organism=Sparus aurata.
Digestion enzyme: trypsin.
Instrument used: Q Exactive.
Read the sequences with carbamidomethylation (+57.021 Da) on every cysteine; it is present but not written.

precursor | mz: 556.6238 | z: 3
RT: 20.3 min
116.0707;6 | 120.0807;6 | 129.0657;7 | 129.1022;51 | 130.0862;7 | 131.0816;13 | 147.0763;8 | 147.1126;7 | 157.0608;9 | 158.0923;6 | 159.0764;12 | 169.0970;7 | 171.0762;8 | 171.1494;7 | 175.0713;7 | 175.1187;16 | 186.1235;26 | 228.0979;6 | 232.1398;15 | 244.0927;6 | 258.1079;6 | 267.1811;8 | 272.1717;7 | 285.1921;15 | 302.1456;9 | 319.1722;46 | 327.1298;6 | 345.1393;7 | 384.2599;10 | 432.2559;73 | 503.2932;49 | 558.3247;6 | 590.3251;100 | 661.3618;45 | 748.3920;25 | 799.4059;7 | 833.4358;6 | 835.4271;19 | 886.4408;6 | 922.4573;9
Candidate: GKVVSSSTSSSASAISGR (99%)
PTMs: none
Formula: C66H118N22O28
Calculated mass: 1666.8486 Da
What each peak is: 175.1187 [y1]; 232.1398 [y2]; 319.1722 [y3]; 432.2559 [y4]; 503.2932 [y5]; 590.3251 [y6]; 661.3618 [y7]; 748.3920 [y8]; 835.4271 [y9]; 922.4573 [y10]; 186.1235 [b2]; 285.1921 [b3]; 384.2599 [b4]; 558.3247 [b6]; 833.4358 [b9]; 158.0923 [y1-NH3]; 302.1456 [y3-NH3]; 169.0970 [b2-NH3]; 267.1811 [b3-H2O]; 131.0816 [internal-SA-CO]; 147.0763 [internal-SS-CO]; 157.0608 [internal-SS-H2O]; 159.0764 [internal-SA]; 175.0713 [internal-SS]